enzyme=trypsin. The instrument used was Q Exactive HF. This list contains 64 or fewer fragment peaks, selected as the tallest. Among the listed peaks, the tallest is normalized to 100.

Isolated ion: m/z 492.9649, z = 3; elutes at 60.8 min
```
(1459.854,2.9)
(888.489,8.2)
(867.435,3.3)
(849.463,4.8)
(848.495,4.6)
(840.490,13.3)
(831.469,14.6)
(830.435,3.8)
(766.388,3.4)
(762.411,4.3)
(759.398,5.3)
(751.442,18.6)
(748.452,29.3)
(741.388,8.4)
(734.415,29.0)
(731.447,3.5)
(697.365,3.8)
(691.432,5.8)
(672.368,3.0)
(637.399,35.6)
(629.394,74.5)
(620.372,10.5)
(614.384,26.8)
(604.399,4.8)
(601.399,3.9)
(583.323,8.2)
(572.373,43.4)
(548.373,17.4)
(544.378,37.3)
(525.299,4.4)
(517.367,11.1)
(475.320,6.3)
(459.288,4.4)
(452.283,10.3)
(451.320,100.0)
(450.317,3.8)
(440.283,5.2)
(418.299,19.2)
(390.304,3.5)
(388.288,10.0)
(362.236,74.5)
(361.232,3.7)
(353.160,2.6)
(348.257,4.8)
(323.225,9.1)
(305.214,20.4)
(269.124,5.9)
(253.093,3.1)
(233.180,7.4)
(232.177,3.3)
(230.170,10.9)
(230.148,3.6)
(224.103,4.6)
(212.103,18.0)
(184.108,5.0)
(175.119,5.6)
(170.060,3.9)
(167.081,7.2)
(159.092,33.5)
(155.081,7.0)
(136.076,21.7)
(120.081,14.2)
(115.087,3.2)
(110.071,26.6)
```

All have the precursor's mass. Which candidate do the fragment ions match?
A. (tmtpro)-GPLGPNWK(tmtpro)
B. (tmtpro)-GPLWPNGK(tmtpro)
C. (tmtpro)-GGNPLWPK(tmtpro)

Choice A, (tmtpro)-GPLGPNWK(tmtpro).

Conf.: 99%
Peak annotations: 451.320 [y1], 637.399 [y2], 751.442 [y3], 848.495 [y4], 362.236 [b1], 459.288 [b2], 572.373 [b3], 629.394 [b4], 840.490 [b6], 620.372 [y2-NH3], 734.415 [y3-NH3], 831.469 [y4-NH3], 888.489 [y5-NH3], 544.378 [a3], 601.399 [a4], 155.081 [int. GP], 184.108 [int. PN-CO], 212.103 [int. PN], 269.124 [int. GPN], 159.092 [imm(W)], 305.214 [whole tag]